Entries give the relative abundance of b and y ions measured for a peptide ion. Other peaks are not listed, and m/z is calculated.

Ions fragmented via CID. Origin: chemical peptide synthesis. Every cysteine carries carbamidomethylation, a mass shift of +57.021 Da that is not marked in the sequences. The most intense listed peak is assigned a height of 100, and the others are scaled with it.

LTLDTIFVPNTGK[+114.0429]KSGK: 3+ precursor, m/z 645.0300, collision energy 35
- 215.139 | 12 "b2"
- 328.223 | 2 "b3"
- 331.203 | 1 "y5²⁺"
- 410.238 | 2 "y7²⁺"
- 443.250 | 10 "b4"
- 515.786 | 74 "y9²⁺"
- 544.298 | 10 "b5"
- 565.320 | 28 "y10²⁺"
- 638.854 | 63 "y11²⁺"
- 657.382 | 9 "b6"
- 661.399 | 2 "y5"
- 695.396 | 57 "y12²⁺"
- 718.421 | 3 "y6"
- 745.920 | 48 "y13²⁺"
- 803.433 | 34 "y14²⁺"
- 804.450 | 63 "b7"
- 819.468 | 2 "y7"
- 821.962 | 3 "b14²⁺"
- 859.975 | 100 "y15²⁺"
- 865.478 | 2 "b15²⁺"
- 893.989 | 5 "b16²⁺"
- 903.519 | 6 "b8"
- 910.499 | 30 "y16²⁺"
- 1030.564 | 4 "y9"

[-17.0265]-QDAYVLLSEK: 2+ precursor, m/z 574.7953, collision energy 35
- 276.155 | 3 "y2"
- 298.103 | 1 "b3"
- 363.187 | 43 "y3"
- 426.247 | 2 "y7²⁺"
- 461.167 | 33 "b4"
- 461.766 | 12 "y8²⁺"
- 476.271 | 42 "y4"
- 519.279 | 1 "y9²⁺"
- 560.235 | 82 "b5"
- 589.356 | 100 "y5"
- 673.319 | 41 "b6"
- 688.424 | 49 "y6"
- 786.403 | 38 "b7"
- 851.487 | 4 "y7"
- 873.435 | 3 "b8"
- 1002.478 | 2 "b9"

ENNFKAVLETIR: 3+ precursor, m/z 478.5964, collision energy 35
- 175.119 | 7 "y1"
- 244.093 | 7 "b2"
- 259.650 | 3 "y4²⁺"
- 288.203 | 10 "y2"
- 316.192 | 48 "y5²⁺"
- 317.153 | 3 "b5²⁺"
- 352.672 | 2 "b6²⁺"
- 358.136 | 2 "b3"
- 365.727 | 13 "y6²⁺"
- 389.251 | 47 "y3"
- 401.245 | 7 "y7²⁺"
- 402.206 | 28 "b7²⁺"
- 458.748 | 24 "b8²⁺"
- 465.293 | 7 "y8²⁺"
- 505.204 | 1 "b4"
- 518.293 | 100 "y4"
- 523.269 | 12 "b9²⁺"
- 573.793 | 3 "b10²⁺"
- 595.848 | 55 "y10²⁺"
- 630.335 | 2 "b11²⁺"
- 631.377 | 87 "y5"
- 633.299 | 5 "b5"
- 652.870 | 2 "y11²⁺"
- 704.336 | 3 "b6"
- 730.446 | 10 "y6"
- 801.483 | 3 "y7"
- 803.405 | 10 "b7"
- 916.489 | 1 "b8"

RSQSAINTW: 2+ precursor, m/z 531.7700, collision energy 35
- 205.097 | 40 "y1"
- 244.140 | 2 "b2"
- 306.145 | 36 "y2"
- 372.199 | 6 "b3"
- 379.201 | 2 "b7²⁺"
- 420.188 | 61 "y3"
- 429.725 | 57 "b8²⁺"
- 459.231 | 7 "b4"
- 604.309 | 3 "y5"
- 643.352 | 94 "b6"
- 691.341 | 4 "y6"
- 757.395 | 42 "b7"
- 819.400 | 2 "y7"
- 858.443 | 100 "b8"

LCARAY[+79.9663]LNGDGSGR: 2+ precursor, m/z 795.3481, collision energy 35
- 274.122 | 1 "b2"
- 319.172 | 3 "y3"
- 345.159 | 2 "b3"
- 376.194 | 76 "y4"
- 388.188 | 2 "y8²⁺"
- 491.221 | 4 "y5"
- 501.260 | 12 "b4"
- 548.242 | 8 "y6"
- 550.241 | 3 "b9²⁺"
- 572.297 | 3 "b5"
- 607.755 | 2 "b10²⁺"
- 623.272 | 14 "y11²⁺"
- 636.266 | 8 "b11²⁺"
- 658.791 | 27 "y12²⁺"
- 662.285 | 10 "y7"
- 679.782 | 3 "b12²⁺"
- 708.292 | 2 "b13²⁺"
- 738.806 | 8 "y13²⁺"
- 775.369 | 13 "y8"
- 815.327 | 6 "b6"
- 928.411 | 6 "b7"
- 1018.399 | 9 "y9"
- 1042.454 | 13 "b8"
- 1089.436 | 16 "y10"
- 1099.475 | 8 "b9"
- 1214.502 | 100 "b10"
- 1245.537 | 1 "y11"
- 1271.524 | 3 "b11"
- 1415.577 | 3 "b13"

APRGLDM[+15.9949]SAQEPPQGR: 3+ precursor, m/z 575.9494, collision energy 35
- 229.130 | 2 "y4²⁺"
- 232.140 | 5 "y2"
- 277.656 | 28 "y5²⁺"
- 325.198 | 1 "b3"
- 342.177 | 1 "y6²⁺"
- 360.199 | 1 "y3"
- 379.187 | 2 "b7²⁺"
- 406.206 | 8 "y7²⁺"
- 422.703 | 6 "b8²⁺"
- 441.725 | 4 "y8²⁺"
- 457.252 | 12 "y4"
- 458.221 | 36 "b9²⁺"
- 485.241 | 2 "y9²⁺"
- 495.304 | 3 "b5"
- 522.251 | 40 "b10²⁺"
- 554.305 | 100 "y5"
- 558.759 | 8 "y10²⁺"
- 586.772 | 52 "b11²⁺"
- 610.331 | 6 "b6"
- 635.298 | 7 "b12²⁺"
- 683.347 | 28 "y6"
- 747.854 | 11 "b14²⁺"
- 757.366 | 4 "b7"
- 776.365 | 3 "b15²⁺"
- 811.406 | 38 "y7"
- 844.398 | 5 "b8"
- 882.443 | 1 "y8"
- 915.435 | 17 "b9"
- 1043.494 | 4 "b10"
- 1172.536 | 12 "b11"

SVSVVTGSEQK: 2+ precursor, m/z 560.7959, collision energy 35
- 187.108 | 22 "b2"
- 274.140 | 9 "b3"
- 275.171 | 5 "y2"
- 373.208 | 13 "b4"
- 374.695 | 3 "y7²⁺"
- 404.214 | 9 "y3"
- 467.746 | 28 "y9²⁺"
- 472.277 | 32 "b5"
- 491.246 | 24 "y4"
- 517.280 | 1 "y10²⁺"
- 548.267 | 80 "y5"
- 573.324 | 15 "b6"
- 630.346 | 8 "b7"
- 649.315 | 86 "y6"
- 717.378 | 6 "b8"
- 748.384 | 83 "y7"
- 846.420 | 4 "b9"
- 847.452 | 17 "y8"
- 934.484 | 100 "y9"
- 974.479 | 12 "b10"